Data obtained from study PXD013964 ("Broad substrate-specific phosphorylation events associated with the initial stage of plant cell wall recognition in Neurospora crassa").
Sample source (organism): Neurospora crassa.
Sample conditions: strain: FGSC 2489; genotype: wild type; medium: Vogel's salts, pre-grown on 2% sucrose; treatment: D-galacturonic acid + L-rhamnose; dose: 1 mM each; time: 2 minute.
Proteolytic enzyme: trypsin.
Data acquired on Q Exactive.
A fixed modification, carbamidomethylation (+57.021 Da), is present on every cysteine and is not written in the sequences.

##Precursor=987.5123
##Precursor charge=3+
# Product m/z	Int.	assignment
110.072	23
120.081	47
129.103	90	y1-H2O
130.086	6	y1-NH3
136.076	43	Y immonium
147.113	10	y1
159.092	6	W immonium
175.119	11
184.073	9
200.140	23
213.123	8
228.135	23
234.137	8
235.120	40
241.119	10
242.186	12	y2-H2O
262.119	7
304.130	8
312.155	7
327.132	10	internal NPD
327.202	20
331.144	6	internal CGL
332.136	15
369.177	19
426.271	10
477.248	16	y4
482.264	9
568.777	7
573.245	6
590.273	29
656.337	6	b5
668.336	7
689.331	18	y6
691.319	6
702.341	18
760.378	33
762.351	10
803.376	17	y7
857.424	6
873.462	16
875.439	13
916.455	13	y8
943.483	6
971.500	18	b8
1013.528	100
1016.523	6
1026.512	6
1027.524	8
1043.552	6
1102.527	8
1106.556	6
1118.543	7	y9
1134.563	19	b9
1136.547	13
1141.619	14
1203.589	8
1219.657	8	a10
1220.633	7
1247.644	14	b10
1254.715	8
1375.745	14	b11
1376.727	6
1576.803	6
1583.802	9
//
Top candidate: QRIEEMLAYLKPEQLW[Oxidation]INPDCGLK
Estimated probability: 60%
Other candidates: QRIEEMLAYLKP[Oxidation]EQLWINPDCGLK (confidence 30%)
Source protein: 5-methyltetrahydropteroyltriglutamate--homocysteine S-methyltransferase (met-8, Q1K5P6)
Location: 717-740
Organism: Neurospora crassa